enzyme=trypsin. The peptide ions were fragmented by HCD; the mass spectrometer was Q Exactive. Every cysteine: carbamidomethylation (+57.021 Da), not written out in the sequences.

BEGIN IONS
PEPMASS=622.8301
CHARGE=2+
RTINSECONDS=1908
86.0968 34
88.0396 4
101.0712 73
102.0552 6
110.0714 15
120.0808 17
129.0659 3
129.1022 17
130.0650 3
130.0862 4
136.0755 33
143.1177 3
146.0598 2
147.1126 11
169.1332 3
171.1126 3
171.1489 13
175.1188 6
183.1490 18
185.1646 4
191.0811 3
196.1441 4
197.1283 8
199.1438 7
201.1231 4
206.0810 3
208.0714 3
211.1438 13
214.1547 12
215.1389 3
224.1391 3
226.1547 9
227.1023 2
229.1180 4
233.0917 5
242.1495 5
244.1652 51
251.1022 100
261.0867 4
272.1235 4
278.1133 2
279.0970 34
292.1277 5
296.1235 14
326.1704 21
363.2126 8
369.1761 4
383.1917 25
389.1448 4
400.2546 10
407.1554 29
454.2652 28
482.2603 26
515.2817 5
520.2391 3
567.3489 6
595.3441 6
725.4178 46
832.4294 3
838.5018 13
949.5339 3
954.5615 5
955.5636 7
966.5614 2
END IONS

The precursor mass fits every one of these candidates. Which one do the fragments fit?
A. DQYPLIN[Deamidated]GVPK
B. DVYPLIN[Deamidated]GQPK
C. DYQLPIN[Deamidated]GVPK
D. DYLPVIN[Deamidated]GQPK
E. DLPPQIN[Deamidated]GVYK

Option C, DYQLPIN[Deamidated]GVPK. Matched b and y ions per candidate: 6 for A, 2 for B, 11 for C, 4 for D and 3 for E.

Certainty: 0.99
Labelled peaks: L/I immonium at 86.0968, a1 at 88.0396, Q immonium at 101.0712, y1-H2O at 129.1022, y1-NH3 at 130.0862, Y immonium at 136.0755, y1 at 147.1126, int VP-CO at 169.1332, int LP-CO at 183.1490, int VP at 197.1283, int IN[Deamidated]-CO at 201.1231, int LP at 211.1438, int QL-CO at 214.1547, y2-H2O at 226.1547, int IN[Deamidated] at 229.1180, int QL at 242.1495, y2 at 244.1652, a2 at 251.1022, b2-H2O at 261.0867, int N[Deamidated]GV at 272.1235, b2 at 279.0970, int YQ at 292.1277, int PIN[Deamidated] at 326.1704, y7^2 at 363.2126, int N[Deamidated]GVP at 369.1761, int PIN[Deamidated]G at 383.1917, b3-H2O at 389.1448, y4 at 400.2546, b3 at 407.1554, int PIN[Deamidated]GV at 482.2603, y5 at 515.2817, b4 at 520.2391, y7 at 725.4178, y8 at 838.5018, y9-NH3 at 949.5339, y9 at 966.5614